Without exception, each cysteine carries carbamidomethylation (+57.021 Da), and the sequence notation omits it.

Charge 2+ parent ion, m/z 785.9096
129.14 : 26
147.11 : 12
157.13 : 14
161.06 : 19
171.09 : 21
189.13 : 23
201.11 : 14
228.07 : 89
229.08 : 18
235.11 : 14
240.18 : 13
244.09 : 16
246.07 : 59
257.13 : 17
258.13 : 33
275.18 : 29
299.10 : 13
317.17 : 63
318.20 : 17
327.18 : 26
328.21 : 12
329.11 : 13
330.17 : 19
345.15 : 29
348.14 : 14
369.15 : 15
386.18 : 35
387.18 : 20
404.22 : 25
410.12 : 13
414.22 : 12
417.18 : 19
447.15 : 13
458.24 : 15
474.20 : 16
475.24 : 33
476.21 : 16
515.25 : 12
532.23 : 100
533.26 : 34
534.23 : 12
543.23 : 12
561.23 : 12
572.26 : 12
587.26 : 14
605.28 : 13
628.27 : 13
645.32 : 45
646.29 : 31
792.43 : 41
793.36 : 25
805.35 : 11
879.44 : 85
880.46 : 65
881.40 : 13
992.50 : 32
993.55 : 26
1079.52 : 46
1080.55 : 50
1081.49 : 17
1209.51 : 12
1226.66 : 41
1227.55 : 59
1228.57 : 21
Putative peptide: TSGVFSLSFLGAEQK, very strong
Modified residues: none | Calculated monoisotopic mass: 1569.8039 Da | Share of listed intensity explained: 60% | Bond coverage: 13 of 14 | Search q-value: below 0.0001 | Protein match: Flavin reductase-like, FMN-binding (Tery_1919, Q114A0) | Protein positions: 63-77 | Protein's organism: Trichodesmium erythraeum | Residues whose order the peaks leave open: T1-S2
Explained peaks: 147.11 (y1+), 161.06 (a2+), 171.09 (b2-H2O+), 189.13 (b2+), 228.07 (b3-H2O+), 246.07 (b3+), 257.13 (y2-H2O+), 258.13 (y2-NH3+), 275.18 (y2+), 317.17 (a4+), 327.18 (b4-H2O+), 345.15 (b4+), 386.18 (y3-H2O+), 404.22 (y3+), 458.24 (y4-NH3+), 474.20 (b5-H2O+), 475.24 (y4+), 515.25 (y5-NH3+), 532.23 (y5+), 533.26 (y5+ M+1), 561.23 (b6-H2O+), 628.27 (y6-NH3+), 645.32 (y6+), 792.43 (y7+), 793.36 (y7+ M+1), 879.44 (y8+), 992.50 (y9+), 1079.52 (y10+), 1226.66 (y11+)

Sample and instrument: Derived from Trichodesmium erythraeum IMS101. The protease here was trypsin. MS used: Orbitrap Fusion. Fragments were measured at unit resolution, so match them within 0.5 m/z.